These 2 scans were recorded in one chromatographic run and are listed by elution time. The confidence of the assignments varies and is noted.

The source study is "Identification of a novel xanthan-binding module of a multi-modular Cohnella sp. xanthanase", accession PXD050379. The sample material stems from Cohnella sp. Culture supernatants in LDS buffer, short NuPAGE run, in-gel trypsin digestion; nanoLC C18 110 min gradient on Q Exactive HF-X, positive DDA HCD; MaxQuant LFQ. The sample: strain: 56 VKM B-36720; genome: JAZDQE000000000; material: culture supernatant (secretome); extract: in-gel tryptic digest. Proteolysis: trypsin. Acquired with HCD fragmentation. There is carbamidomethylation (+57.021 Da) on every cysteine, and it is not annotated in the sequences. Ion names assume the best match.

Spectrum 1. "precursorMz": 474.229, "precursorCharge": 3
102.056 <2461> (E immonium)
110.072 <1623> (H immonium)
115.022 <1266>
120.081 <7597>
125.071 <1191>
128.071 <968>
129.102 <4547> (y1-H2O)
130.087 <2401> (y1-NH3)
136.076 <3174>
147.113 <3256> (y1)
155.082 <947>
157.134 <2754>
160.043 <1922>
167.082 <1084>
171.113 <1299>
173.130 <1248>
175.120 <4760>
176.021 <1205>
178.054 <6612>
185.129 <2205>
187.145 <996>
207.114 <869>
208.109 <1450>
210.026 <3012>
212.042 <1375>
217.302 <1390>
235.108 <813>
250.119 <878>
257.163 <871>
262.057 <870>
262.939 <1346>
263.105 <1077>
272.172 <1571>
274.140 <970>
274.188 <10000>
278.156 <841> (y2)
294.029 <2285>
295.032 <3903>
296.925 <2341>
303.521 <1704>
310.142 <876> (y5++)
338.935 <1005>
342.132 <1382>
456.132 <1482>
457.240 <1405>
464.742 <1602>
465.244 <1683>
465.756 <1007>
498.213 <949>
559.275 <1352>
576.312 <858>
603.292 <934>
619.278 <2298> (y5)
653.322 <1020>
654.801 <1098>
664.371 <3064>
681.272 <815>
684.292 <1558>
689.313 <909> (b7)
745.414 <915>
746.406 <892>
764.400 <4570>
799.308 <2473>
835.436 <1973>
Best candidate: SHHNVGGLPEDMK
Reliability: 65%
Alternative assignments: anything else 35%

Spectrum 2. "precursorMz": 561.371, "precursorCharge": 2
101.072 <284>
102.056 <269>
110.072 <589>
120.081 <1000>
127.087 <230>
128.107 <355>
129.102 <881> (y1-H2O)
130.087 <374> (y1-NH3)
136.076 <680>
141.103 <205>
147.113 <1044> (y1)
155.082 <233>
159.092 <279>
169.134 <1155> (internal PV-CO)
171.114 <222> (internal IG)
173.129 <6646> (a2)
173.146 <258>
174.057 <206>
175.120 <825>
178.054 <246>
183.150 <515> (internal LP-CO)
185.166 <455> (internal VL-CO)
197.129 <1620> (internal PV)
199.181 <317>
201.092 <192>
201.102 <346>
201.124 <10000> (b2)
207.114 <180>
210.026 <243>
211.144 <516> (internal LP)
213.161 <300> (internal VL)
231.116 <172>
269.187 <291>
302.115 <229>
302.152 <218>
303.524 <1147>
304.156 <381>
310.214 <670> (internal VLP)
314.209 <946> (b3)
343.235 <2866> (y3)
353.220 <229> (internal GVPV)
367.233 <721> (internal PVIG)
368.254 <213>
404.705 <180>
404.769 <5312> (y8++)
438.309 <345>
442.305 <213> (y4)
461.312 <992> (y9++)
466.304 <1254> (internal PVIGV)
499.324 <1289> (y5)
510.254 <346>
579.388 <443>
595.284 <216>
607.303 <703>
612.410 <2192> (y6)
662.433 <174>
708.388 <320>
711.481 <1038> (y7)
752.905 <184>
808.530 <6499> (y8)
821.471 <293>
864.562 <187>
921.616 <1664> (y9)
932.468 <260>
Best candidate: TVLPVIGVPVK
Reliability: 99%
Theoretical neutral mass: 1120.7220 Da; Share of listed intensity explained: 79%; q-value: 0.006